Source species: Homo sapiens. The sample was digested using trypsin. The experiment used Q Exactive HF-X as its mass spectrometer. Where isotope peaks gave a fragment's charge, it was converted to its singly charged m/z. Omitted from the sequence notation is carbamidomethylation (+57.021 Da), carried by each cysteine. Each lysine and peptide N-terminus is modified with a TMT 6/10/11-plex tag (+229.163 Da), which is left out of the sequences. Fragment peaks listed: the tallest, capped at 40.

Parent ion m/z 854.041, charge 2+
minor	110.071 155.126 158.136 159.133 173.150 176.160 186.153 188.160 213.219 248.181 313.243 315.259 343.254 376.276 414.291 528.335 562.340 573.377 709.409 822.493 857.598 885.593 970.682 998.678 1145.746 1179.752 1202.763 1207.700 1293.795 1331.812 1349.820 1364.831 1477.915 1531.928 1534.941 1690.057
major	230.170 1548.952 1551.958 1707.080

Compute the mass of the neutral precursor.
1706.067 Da, from (m/z − 1.00728) × 2.

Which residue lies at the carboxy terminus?
Residue: lysine (K).

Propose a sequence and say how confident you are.
IANKLFGEK
Certainty: 99%

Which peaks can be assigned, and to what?
376.276: y(1) +K; 562.340: y(3) +GE; 709.409: y(4) +F; 822.493: y(5) +L; 1179.752: y(6) +K; 1293.795: y(7) +N; 1364.831: y(8) +A; 343.254: b(1) +I; 414.291: b(2) +A; 528.335: b(3) +N; 885.593: b(4) +K; 998.678: b(5) +L; 1145.746: b(6) +F; 573.377: b(6)++; 1202.763: b(7) +G; 1331.812: b(8) +E; 315.259: a(1); 857.598: a(4); 970.682: a(5); 1707.080: parent; 230.170: whole tag

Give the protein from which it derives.
Serpin B3 (SERPINB3, P29508), residues 103 to 111; the same sequence is also encoded elsewhere (other genes: 1).